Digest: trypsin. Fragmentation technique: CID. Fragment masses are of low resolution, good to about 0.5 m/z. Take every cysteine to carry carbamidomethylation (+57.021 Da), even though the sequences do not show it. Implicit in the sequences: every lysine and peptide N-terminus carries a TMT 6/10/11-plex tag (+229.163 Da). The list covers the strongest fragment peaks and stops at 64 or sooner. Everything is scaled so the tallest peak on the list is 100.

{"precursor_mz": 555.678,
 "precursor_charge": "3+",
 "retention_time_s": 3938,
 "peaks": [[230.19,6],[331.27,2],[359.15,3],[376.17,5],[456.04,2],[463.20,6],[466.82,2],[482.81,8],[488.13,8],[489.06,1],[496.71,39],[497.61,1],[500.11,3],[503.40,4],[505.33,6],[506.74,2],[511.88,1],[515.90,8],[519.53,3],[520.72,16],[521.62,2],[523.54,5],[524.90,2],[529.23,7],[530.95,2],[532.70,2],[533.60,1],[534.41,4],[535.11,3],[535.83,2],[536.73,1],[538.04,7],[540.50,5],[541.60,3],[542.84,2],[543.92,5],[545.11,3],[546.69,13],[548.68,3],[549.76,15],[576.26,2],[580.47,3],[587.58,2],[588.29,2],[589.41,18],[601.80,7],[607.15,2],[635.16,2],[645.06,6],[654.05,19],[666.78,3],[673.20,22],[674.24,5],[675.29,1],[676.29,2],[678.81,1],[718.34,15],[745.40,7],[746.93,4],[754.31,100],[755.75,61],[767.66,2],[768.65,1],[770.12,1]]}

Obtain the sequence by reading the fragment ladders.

At charge 3+, a precursor m/z of 555.678 gives a neutral mass of 1664.012 Da.

y ladder, starting at 19.018 for water plus a proton, read from the C-terminus:
y1 376.17: +357.15 = K(+229.16)
y2 463.20: +87.03 = S
y3 576.26: +113.06 = L/I
y4 673.20: +96.94 = P
Subtracting the last y ion from MH+: 991.82 = a gap, left open

The b ladder begins at 1.007 (a proton) and is read from the N-terminus:
b2 488.13: +487.12 = a gap consistent with E + E, after taking off the terminal +229.16
b3 635.16: +147.03 = F

Between the cleavages of b 635.16 and y 673.20, by the precursor mass: 357.67 = K(+229.16)

So far the sequence reads [487.12]FKPLSK, with masses in place of the unread parts. Read L as L or I.

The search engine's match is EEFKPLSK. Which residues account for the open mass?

The gap of 487.12 is (tmt)-EE, calculated 487.248.
Calculated mass 1664.012 Da; observed 1664.012 Da.

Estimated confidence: almost certain, 99%
Annotation: y1 at 376.17, y2 at 463.20, b2 at 488.13, b2 M+1 at 489.06, b4(2+) at 496.71, y5(2+) at 515.90, prec-H2O(3+) at 549.76, y3 at 576.26, y6(2+) at 589.41, b6(2+) at 601.80, b3 at 635.16, y7(2+) at 654.05, y4 at 673.20, y4 M+1 at 674.24